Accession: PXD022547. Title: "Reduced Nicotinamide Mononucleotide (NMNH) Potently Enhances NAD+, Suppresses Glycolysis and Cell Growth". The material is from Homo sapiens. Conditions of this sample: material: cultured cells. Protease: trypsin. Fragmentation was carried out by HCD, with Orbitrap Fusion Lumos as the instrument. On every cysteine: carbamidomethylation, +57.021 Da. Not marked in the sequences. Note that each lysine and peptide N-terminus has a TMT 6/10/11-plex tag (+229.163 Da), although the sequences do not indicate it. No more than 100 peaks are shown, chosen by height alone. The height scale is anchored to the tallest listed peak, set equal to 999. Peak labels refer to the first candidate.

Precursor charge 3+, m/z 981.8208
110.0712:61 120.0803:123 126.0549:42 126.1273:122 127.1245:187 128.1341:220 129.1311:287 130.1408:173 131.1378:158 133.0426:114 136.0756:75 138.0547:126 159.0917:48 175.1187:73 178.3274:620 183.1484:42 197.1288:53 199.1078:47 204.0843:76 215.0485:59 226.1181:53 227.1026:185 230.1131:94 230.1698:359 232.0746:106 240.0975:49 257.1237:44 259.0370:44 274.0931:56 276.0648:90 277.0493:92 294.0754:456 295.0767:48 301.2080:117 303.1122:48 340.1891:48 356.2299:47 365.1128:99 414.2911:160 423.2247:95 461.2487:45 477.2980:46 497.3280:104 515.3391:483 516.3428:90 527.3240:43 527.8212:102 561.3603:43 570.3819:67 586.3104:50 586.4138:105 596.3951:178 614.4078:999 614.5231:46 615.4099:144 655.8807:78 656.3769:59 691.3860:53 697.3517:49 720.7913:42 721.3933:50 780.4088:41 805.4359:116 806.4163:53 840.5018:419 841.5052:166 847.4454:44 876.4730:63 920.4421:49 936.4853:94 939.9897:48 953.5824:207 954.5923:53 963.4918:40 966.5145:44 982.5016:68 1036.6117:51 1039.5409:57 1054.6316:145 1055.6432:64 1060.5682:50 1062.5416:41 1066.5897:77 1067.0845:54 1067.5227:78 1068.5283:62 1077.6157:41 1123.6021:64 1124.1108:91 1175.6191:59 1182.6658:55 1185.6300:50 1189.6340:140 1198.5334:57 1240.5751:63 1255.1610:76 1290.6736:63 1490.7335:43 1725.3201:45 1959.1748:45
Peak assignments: 294.08 y2, 365.11 y3, 1240.58 y9, 301.21 b1, 414.29 b2, 515.34 b3, 614.41 b4, 840.50 b6, 953.58 b7, 1054.63 b8, 1066.59 b15^2, 276.06 y2-H2O, 497.33 b3-H2O, 596.40 b4-H2O, 1036.61 b8-H2O, 586.41 a4, 197.13 internal VP, 199.11 internal PE-CO, 227.10 internal PE, 230.11 internal TQ, 232.07 internal AC, 257.12 internal QQ, 303.11 internal AAC, 340.19 internal PEL, 697.35 internal PELTQQ, 120.08 Imm-F, 133.04 Imm-C(cam), 230.17 tag ion, 126.13 tag reporter, 127.12 tag reporter, 128.13 tag reporter, 129.13 tag reporter, 130.14 tag reporter, 131.14 tag reporter, 295.08 y2 iso1, 516.34 b3 iso1, 615.41 b4 iso1, 841.51 b6 iso1, 954.59 b7 iso1, 1055.64 b8 iso1, 1067.08 b15^2 iso1
Best match: ALTVPELTQQMFDAKNMMAACD
Est. probability: 99%
PTMs: only the fixed ones
Elemental formula: C120[13C]8H209N29[15N]2O39S4
Intensity explained: 62%
Bond coverage: 11 of 21
Observed mass: 2942.441 Da
Cleavage: one end was not made by the enzyme